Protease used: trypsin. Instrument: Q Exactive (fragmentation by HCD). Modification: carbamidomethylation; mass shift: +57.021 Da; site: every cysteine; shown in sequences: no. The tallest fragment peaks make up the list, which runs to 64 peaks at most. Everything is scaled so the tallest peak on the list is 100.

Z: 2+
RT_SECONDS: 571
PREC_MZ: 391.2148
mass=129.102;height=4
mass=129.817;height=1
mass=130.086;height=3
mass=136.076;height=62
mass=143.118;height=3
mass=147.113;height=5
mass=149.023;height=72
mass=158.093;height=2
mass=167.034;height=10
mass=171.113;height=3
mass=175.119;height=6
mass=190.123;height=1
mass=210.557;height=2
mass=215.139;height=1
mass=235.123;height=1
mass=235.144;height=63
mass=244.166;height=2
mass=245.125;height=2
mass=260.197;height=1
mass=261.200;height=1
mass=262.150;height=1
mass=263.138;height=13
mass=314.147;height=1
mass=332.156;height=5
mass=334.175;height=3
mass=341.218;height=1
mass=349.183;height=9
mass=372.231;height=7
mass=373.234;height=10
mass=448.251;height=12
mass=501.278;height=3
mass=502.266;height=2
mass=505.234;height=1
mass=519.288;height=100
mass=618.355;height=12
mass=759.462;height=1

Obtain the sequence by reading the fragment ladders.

Precursor m/z 391.2148, charge 2+, neutral mass 780.415 Da.

Start at 19.018 (water plus a proton) and follow the y series from the C-terminus:
y1 175.119: +156.101 = R
y2 262.150: +87.031 = S
y3 349.183: +87.033 = S
y4 448.251: +99.068 = V
y5 519.288: +71.037 = A
y6 618.355: +99.067 = V
Last y ion to whole peptide (MH+): 163.07 = Y

The b ions, taken from the N-terminus, build up from a proton (1.007):
b2 263.138: +262.131 = tentatively V + Y, order unknown
b3 334.175: +71.037 = A

Record: peptide YVAVSSR, matched; mass 780.413 Da, calculated.

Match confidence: confident
Labelled peaks:
136.08	imm. Y
143.12	int VA-CO
158.09	y1-NH3
171.11	int VA
175.12	y1
235.14	a2
245.13	b2-H2O
262.15	y2
263.14	b2
332.16	y3-NH3
334.18	b3
349.18	y3
448.25	y4
501.28	y5-H2O
502.27	b5-H2O
519.29	y5
618.36	y6